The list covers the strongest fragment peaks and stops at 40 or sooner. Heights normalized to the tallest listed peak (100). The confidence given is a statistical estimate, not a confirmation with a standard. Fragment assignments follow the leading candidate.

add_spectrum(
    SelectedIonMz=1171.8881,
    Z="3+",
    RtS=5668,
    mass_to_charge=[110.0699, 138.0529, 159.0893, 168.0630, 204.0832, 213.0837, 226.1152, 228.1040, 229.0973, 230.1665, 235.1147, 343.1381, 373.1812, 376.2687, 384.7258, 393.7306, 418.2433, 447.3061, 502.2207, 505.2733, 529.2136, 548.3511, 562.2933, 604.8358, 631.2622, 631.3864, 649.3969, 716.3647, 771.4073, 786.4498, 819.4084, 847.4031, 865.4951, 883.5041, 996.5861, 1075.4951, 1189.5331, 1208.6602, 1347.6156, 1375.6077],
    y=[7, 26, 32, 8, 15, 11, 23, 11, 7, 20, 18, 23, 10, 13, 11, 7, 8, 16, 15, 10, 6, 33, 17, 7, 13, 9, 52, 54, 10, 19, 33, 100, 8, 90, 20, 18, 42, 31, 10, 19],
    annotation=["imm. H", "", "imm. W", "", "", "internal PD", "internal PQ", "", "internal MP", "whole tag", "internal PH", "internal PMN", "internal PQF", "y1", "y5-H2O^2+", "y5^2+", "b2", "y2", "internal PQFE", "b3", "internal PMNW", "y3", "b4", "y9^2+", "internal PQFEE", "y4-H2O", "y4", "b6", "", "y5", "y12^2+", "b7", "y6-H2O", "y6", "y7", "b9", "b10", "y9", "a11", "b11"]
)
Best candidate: [+229.1629]-STSGPGMPMNWPQFEEWNPDLPHTTAK[+229.1629] [99%]
Modified residues: a TMT 6/10/11-plex tag on the N-terminus and a TMT 6/10/11-plex tag on K27; Chemical formula: C152[13C]8H235N37[15N]2O46S2; Precursor error: -13.5 ppm; Bonds covered: 17 of 26; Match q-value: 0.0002; From protein: Protein kinase C and casein kinase substrate in neurons protein 1 (Pacsin1, Q61644); Residues: 286-312; Precursor neutral mass: 3512.642 Da; Residues the ladder does not order: S1-T2, P5-G6, P8-M9, P12-E15, E16-N18, P19-D20

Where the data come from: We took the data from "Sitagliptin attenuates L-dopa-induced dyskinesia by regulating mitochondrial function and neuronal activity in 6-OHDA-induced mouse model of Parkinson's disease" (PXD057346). The sample was sourced from Mus musculus. The protein sample was treated with trypsin for digestion. MS/MS on Orbitrap Exploris 240, fragmentation by HCD.